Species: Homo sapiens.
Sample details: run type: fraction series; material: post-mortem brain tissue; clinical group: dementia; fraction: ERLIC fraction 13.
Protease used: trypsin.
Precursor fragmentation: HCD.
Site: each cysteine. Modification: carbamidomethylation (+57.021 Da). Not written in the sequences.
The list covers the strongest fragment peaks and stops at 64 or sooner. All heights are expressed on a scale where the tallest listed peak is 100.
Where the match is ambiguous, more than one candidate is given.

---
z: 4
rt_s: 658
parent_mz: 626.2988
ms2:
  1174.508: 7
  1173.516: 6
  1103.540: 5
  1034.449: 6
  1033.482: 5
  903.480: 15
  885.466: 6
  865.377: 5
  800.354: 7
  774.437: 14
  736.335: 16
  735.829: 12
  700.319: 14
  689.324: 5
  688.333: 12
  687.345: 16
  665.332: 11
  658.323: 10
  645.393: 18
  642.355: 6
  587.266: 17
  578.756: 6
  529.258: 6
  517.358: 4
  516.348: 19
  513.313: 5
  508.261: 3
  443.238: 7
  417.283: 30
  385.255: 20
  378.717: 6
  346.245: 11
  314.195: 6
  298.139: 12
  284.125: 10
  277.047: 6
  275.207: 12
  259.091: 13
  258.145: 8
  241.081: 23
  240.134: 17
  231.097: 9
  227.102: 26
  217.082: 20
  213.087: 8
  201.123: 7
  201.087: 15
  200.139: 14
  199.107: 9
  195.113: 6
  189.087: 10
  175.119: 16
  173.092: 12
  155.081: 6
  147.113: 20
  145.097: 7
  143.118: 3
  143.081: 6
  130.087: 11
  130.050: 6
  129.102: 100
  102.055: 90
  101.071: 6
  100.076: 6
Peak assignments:
m/z 102.055: imm. E
m/z 129.102: y1-H2O
m/z 130.087: y1-NH3
m/z 147.113: y1
m/z 240.134: b2-H2O
m/z 258.145: b2
m/z 275.207: y2
m/z 298.139: internal PEA
m/z 314.195: y6-H2O²⁺
m/z 346.245: y3
m/z 378.717: y7-H2O²⁺
m/z 417.283: y4
m/z 443.238: y8-H2O²⁺
m/z 516.348: y5
m/z 529.258: b5
m/z 578.756: b10-NH3²⁺
m/z 587.266: b10²⁺
m/z 645.393: y6
m/z 665.332: y12²⁺
m/z 700.319: b12²⁺
m/z 735.829: b13²⁺
m/z 736.335: b13²⁺ 13C
m/z 774.437: y7
m/z 800.354: b14²⁺
m/z 885.466: y8-H2O
m/z 903.480: y8
m/z 1034.449: b18-H2O²⁺
m/z 1103.540: y10
m/z 1173.516: b10
Possible peptides:
#1 KEAAEEKEEEPEAEEEEVAAKK 0.99
PTMs: none
Elemental formula: C104H168N26O45
Calculated mass: 2501.1657 Da
Bonds covered: 13 of 21
Taxon: Homo sapiens
Observed mass: 2501.166 Da
Stretches of unproven order: K1-E2, A3-E5, E6-E10, P11-E12